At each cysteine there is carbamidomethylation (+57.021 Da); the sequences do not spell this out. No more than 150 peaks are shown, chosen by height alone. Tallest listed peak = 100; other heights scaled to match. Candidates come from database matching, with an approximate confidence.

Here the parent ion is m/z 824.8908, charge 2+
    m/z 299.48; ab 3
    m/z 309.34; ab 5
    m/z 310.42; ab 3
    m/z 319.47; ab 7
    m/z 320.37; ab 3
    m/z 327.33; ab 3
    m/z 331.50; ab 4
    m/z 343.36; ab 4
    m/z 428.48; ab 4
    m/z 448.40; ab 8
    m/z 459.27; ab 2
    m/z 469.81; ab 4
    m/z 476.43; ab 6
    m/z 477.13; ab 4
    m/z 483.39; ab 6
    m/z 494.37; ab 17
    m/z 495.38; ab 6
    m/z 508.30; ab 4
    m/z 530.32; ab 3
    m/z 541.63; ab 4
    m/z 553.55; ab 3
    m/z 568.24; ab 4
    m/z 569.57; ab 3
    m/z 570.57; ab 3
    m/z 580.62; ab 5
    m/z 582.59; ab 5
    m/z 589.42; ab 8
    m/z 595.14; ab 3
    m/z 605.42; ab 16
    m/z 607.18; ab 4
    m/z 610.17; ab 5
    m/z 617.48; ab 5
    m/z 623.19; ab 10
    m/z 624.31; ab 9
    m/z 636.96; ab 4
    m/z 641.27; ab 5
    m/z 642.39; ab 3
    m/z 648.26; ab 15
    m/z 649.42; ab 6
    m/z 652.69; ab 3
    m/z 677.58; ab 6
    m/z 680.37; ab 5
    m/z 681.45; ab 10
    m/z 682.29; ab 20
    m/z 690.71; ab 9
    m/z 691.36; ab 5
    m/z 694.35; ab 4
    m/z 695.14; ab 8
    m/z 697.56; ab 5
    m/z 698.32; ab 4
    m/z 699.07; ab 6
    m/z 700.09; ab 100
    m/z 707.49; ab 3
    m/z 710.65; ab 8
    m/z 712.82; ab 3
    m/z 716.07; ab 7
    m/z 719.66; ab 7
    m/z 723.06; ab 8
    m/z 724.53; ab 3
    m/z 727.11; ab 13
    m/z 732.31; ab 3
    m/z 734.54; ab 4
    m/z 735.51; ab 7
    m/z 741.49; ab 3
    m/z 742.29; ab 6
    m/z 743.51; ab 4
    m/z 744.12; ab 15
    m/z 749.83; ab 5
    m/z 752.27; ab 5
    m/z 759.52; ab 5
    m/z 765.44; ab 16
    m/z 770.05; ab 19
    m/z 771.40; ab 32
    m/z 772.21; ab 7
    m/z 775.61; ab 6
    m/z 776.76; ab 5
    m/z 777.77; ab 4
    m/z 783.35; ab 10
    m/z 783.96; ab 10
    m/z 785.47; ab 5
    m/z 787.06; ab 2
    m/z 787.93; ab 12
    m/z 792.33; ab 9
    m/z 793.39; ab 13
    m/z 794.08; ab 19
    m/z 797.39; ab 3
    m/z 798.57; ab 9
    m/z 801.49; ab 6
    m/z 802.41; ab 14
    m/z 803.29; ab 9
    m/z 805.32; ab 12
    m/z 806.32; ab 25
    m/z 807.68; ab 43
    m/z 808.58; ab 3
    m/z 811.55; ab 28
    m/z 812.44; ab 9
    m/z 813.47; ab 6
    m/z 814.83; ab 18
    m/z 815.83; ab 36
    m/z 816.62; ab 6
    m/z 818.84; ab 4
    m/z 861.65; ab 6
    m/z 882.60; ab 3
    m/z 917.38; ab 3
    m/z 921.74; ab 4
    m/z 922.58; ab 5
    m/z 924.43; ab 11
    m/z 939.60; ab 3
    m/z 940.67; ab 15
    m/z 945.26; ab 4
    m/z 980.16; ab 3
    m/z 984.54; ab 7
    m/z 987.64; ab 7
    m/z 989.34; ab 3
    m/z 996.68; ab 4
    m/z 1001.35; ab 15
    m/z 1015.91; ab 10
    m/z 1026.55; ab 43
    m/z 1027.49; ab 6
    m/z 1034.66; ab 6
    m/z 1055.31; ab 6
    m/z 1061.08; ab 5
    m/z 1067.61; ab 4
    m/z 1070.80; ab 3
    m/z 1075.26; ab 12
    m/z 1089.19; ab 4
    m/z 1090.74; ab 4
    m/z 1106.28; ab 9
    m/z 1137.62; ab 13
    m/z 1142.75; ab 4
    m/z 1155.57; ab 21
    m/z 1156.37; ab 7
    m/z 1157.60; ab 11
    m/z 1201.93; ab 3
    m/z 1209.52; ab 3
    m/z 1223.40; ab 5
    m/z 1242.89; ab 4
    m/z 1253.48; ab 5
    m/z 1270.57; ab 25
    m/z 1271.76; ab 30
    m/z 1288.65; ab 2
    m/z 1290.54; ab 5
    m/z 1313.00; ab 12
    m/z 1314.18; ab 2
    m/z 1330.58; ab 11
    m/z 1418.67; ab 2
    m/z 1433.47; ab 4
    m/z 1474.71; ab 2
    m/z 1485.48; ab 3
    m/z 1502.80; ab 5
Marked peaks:
- y4, 448.40
- y6, 648.26
- y7, 811.55
- y9, 1026.55
- y10, 1155.57
- y11, 1270.57
- y12++, 700.09
- b4, 494.37
- b5, 623.19
- b8, 1001.35
- b11, 1330.58
- b13, 1502.80
- y7-H2O, 793.39
- y10-H2O, 1137.62
- b4-NH3, 477.13
- b5-H2O, 605.42
- a6, 682.29
- precursor-H2O++, 815.83
- b4 M+1, 495.38
- y6 M+1, 649.42
- y7 M+1, 812.44
- y9 M+1, 1027.49
Candidate: YSKDESQYSLETAK (0.99)
Formula: C71H109N17O28
Theoretical neutral mass: 1647.7628 Da
Intensity explained: 33%
Bond coverage: 9 of 13
Precursor neutral mass: 1647.767 Da

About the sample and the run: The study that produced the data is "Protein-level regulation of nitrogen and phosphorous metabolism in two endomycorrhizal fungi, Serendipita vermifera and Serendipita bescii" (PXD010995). Organism of origin: Serendipita vermifera MAFF 305830. Recorded for this sample: method: 2D LC-MS/MS, LTQ Orbitrap. Protein cleavage by trypsin. MS2 resolution: low (0.5 m/z tolerance).